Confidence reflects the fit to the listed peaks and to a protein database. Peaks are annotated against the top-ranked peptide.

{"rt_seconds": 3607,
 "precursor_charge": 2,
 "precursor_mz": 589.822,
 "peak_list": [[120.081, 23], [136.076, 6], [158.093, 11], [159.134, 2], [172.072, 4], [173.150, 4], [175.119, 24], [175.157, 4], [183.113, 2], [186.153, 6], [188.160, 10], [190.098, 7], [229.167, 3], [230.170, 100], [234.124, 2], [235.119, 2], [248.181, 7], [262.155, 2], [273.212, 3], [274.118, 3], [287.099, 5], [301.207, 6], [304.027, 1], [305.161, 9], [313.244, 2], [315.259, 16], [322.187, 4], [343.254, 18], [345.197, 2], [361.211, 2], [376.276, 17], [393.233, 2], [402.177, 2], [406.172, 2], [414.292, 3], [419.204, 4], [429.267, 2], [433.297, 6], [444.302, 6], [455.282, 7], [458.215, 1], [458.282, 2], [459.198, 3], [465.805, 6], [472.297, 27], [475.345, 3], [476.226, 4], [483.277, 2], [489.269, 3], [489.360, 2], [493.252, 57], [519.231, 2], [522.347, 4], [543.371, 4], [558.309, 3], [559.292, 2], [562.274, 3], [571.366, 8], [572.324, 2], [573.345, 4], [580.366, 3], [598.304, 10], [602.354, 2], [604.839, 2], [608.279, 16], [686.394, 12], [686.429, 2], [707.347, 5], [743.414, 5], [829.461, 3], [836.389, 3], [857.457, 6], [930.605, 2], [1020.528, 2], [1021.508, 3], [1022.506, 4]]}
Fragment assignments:
175.12: y1
322.19: y2
493.25: y4
608.28: y5
707.35: y6
836.39: y7
343.25: b1
472.30: b2
571.37: b3
686.39: b4
743.41: b5
857.46: b6
158.09: y1-17
305.16: y2-17
419.20: y3-17
476.23: y4-17
315.26: a1
444.30: a2
543.37: a3
829.46: a6
172.07: int. GN
287.10: int. N[Deamidated]GN
120.08: imm. F
230.17: intact tag
Peptide call: [TMT6plex]-IEVN[Deamidated]GNFR (0.99)
Modified residues: a TMT 6/10/11-plex tag on the N-terminus and deamidation on N4; Chemical formula: C49[13C]4H84N13[15N]O16; Intensity explained: 67%; Protein's organism: Mus musculus; Stretches of unproven order: none

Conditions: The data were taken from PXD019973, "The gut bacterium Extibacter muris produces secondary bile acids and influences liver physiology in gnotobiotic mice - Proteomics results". The sample was prepared from Mus musculus. Sample details: material: liver. The proteins underwent trypsin digestion. Instrument of acquisition: Q Exactive HF.